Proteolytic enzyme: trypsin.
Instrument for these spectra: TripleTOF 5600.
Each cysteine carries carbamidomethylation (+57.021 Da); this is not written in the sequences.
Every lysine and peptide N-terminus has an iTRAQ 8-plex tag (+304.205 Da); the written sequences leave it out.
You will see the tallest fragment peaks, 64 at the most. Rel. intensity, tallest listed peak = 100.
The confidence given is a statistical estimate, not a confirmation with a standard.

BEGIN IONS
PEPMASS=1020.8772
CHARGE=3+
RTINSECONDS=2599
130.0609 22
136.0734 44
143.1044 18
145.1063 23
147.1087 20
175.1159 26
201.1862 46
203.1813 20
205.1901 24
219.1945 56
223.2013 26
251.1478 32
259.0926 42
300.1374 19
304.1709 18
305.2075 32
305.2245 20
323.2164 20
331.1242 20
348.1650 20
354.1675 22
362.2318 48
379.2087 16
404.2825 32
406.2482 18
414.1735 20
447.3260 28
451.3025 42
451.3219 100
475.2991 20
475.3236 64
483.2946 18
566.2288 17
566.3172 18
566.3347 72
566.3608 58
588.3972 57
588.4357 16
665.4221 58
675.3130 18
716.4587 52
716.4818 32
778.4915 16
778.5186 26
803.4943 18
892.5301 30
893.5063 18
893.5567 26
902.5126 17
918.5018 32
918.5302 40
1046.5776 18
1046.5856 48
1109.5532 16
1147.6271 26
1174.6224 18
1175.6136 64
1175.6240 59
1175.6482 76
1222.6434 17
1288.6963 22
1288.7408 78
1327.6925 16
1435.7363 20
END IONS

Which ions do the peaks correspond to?
y1 +K 451.3219, y2 +N[Deamidated] 566.3347, y3 +V 665.4221, y4 +I 778.4915, b1 +G 362.2318, b2 +L 475.3236, b3 +L 588.3972, b4 +Q 716.4587, b5 +S 803.4943, b6 +D 918.5302, b7 +Q 1046.5776, b8 +E 1175.6240, b9 +L 1288.6963, a2 447.3260, a8 1147.6271, int QSD 331.1242

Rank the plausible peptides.
* GLLQSDQELFSTSGADTIDIVN[Deamidated]K [99%]

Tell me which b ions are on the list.
b1, b2, b3, b4, b5, b6, b7, b8 and b9.

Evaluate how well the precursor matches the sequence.
Computed m/z 1020.8781, giving -0.9 ppm error.

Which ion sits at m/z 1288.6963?
The identity of the m/z 1288.6963 peak is b9: the first 9 residues (GLLQSDQEL), charge 1+.

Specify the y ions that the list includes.
y1, y2, y3 and y4.